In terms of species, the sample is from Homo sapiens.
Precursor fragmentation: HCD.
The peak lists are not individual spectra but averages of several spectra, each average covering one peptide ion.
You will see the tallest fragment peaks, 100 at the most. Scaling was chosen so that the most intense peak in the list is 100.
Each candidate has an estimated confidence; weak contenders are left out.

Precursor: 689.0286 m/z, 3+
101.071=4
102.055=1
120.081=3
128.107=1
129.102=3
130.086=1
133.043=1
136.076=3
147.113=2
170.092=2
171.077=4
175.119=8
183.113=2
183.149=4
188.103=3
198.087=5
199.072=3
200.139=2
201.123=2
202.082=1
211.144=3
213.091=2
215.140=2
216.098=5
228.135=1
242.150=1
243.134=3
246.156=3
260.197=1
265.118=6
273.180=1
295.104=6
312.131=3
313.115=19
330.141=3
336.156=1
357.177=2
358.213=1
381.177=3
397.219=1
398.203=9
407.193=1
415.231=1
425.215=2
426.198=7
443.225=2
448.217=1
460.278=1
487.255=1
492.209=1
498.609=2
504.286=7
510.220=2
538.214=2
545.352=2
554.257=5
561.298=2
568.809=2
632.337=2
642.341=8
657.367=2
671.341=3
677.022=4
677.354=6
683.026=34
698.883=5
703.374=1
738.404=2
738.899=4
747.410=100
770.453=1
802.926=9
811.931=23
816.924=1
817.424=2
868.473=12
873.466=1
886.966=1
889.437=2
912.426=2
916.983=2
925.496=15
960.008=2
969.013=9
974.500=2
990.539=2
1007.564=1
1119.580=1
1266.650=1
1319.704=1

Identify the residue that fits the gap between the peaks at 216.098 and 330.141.
A residue mass of 114.043, that of asparagine (N), matches the observed gap of 114.043.

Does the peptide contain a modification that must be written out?
No reportable modification.

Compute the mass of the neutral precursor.
(m/z − 1.00728) × 3 = 2064.064 Da.

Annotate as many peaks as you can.
y(1) 175.119
y(4) 545.352
y(4)(2+) 273.180
y(8) 1007.564
y(8)(2+) 504.286
y(9)(2+) 568.809
y(10)(2+) 642.341
y(11)(2+) 698.883
y(12)(2+) 747.410
y(13)(2+) 811.931
y(14)(2+) 868.473
y(15)(2+) 925.496
y(16)(2+) 969.013
b(2) 216.098
b(3) 330.141
b(4) 443.225
y(5)-NH3 657.367
y(6)-NH3 770.453
y(8)-NH3 990.539
y(9)-NH3 1119.580
y(10)-NH3 1266.650
y(12)-H2O(2+) 738.404
y(12)-NH3(2+) 738.899
y(13)-H2O(2+) 802.926
y(15)-NH3(2+) 916.983
y(16)-H2O(2+) 960.008
b(2)-H2O 198.087
b(2)-NH3 199.072
b(3)-H2O 312.131
b(3)-NH3 313.115
b(4)-H2O 425.215
b(4)-NH3 426.198
b(5)-H2O 554.257
a(1) 101.071
a(2) 188.103
a(4) 415.231
prec-H2O(3+) 683.026
int. PL-CO 183.149
int. NL-CO 200.139
int. SN 202.082
int. PL 211.144
int. TL 215.140
int. NL 228.135
int. LE 243.134
int. NLE 357.177
int. PLF 358.213
int. EPLF 487.255
Imm-E 102.055
Imm-F 120.081
Imm-Y 136.076

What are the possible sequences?
1) QSNLEPLFEGYIETLRR (confidence 0.99)

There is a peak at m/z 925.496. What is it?
The peak at m/z 925.496 is y(15)(2+): the last 15 residues (NLEPLFEGYIETLRR), charge 2+.

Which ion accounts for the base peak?
m/z 747.410 corresponds to y(12)(2+), i.e. the last 12 residues (PLFEGYIETLRR), charge 2+.

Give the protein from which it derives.
Keratin, type II cuticular Hb6 (KRT86, O43790), residues 148 to 164 (shared; other genes: 1).

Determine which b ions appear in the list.
b2, b3 and b4.